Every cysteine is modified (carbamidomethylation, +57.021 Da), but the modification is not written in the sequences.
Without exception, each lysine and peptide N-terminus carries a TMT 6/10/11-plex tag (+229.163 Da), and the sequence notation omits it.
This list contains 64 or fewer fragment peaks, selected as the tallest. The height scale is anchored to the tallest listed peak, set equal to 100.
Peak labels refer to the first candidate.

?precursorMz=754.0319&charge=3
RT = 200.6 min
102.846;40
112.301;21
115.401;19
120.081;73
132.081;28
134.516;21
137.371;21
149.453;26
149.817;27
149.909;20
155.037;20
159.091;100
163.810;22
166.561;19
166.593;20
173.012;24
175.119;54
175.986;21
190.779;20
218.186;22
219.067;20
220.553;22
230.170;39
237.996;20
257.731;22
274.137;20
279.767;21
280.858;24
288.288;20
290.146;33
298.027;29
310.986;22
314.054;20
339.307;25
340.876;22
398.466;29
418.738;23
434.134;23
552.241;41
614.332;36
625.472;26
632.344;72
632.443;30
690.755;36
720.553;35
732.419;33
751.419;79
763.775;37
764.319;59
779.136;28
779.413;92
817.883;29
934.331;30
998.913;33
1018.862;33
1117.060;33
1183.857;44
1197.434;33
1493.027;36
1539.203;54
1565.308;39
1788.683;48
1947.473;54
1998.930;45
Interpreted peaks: 120.081 is imm F | 159.091 is imm W | 175.119 is y1 | 230.170 is cleaved tag | 290.146 is y2 | 552.241 is y4 | 614.332 is b4-H2O | 632.344 is b4 | 751.419 is a5 | 764.319 is y6 | 779.413 is b5
Proposed peptide: DVSTFLVWTSMPDFDDR
Match confidence: 90%
Modifications: only the fixed ones | Theoretical neutral mass: 2259.0721 Da | Precursor mass error: +0.8 ppm | Explained intensity: 31% | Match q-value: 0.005 | From protein: Cytochrome c domain-containing protein (MGAL_10B032377, A0A8B6FTB7) | Position in protein: 289-305

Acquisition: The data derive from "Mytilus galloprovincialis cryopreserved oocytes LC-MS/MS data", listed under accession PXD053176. The sample comes from Mytilus galloprovincialis. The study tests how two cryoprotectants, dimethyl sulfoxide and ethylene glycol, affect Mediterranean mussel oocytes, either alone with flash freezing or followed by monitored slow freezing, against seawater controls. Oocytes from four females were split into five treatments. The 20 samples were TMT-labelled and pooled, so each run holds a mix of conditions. Recorded for this sample: material: oocytes; multiplexed conditions: seawater control, DMSO 1.5 M, ethylene glycol 1.5 M, each cryoprotectant with flash freezing or monitored slow freezing; fraction: 6. Digestion: trypsin. Analysis was carried out on LTQ Orbitrap Elite.